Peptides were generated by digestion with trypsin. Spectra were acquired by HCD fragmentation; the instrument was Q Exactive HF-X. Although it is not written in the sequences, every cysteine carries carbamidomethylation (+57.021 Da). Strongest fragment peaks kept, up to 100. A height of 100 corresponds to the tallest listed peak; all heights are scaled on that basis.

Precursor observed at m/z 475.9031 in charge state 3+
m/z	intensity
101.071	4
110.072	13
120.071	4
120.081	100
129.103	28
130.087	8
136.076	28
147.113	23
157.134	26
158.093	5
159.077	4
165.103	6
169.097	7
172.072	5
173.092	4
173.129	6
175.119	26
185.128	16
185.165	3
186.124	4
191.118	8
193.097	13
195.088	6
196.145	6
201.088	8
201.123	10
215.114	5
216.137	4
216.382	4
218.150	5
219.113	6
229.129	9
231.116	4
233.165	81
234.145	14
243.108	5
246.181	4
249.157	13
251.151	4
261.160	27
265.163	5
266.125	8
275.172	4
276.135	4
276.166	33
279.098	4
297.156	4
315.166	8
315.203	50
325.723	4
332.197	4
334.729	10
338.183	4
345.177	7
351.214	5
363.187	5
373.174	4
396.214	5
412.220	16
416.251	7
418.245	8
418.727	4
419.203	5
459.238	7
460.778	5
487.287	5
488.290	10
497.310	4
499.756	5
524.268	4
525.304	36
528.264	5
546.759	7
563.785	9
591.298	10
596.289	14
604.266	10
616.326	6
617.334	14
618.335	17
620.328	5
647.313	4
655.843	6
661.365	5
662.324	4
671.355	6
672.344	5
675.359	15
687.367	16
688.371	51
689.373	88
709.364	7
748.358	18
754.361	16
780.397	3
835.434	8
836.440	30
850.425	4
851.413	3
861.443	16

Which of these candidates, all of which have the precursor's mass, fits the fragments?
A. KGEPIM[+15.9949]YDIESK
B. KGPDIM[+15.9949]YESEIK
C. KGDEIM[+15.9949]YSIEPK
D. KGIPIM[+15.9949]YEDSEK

A, KGEPIM[+15.9949]YDIESK. Looking at matched b and y ions, we get 10 for A, 2 for B, 2 for C and 3 for D.

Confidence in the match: 99%
Explained peaks:
- y1-H2O+, 129.10
- y1-NH3+, 130.09
- imm(Y), 136.08
- y1+, 147.11
- b2-NH3+, 169.10
- y3-H2O++, 173.09
- b2+, 186.12
- y2-H2O+, 216.14
- y2+, 234.15
- b3-H2O+, 297.16
- b3+, 315.17
- y3-H2O+, 345.18
- y3+, 363.19
- b4+, 412.22
- a5+, 497.31
- b5+, 525.30
- y5+, 591.30
- b6+, 672.34
- y6+, 754.36